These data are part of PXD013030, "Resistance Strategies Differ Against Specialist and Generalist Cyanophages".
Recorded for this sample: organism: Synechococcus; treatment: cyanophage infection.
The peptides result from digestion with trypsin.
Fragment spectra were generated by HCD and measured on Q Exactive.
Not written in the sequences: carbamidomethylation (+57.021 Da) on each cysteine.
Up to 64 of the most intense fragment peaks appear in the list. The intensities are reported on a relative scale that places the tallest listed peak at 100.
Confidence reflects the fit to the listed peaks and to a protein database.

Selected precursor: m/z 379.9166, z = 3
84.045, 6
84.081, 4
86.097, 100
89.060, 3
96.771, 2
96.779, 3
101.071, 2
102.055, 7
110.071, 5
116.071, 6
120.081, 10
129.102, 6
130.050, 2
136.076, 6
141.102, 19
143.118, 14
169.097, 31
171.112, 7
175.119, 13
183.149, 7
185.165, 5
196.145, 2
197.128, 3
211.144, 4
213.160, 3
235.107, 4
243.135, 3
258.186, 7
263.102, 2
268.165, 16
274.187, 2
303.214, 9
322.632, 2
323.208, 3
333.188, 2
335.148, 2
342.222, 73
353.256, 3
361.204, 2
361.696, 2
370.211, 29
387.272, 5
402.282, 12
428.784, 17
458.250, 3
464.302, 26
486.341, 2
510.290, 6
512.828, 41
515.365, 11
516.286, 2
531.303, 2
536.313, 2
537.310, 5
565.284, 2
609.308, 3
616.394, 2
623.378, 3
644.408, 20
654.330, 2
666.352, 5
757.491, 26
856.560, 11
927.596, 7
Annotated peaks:
  175.119 y1
  303.214 y2
  402.282 y3
  515.365 y4
  258.186 y4 2+
  644.408 y5
  757.491 y6
  856.560 y7
  428.784 y7 2+
  927.596 y8
  464.302 y8 2+
  512.828 y9 2+
  342.222 y9 3+
  211.144 b2
  623.378 b6
  183.149 a2
  141.102 PA-CO internal
  143.118 AV-CO internal
  169.097 PA internal
  171.112 AV internal
  185.165 VL-CO internal
  213.160 VL internal
  243.135 LE internal
  268.165 PAV internal
  510.290 PAVLE internal
  84.045 imm. E-H2O
  84.081 imm. K-NH3
  86.097 imm. L/I
  102.055 imm. E
Peptide candidates:
  IPAVLELVKR - high
Precursor mass error: -0.1 ppm; Intensity explained: 79%; Bond coverage: 9 of 9; Residues the ladder does not order: none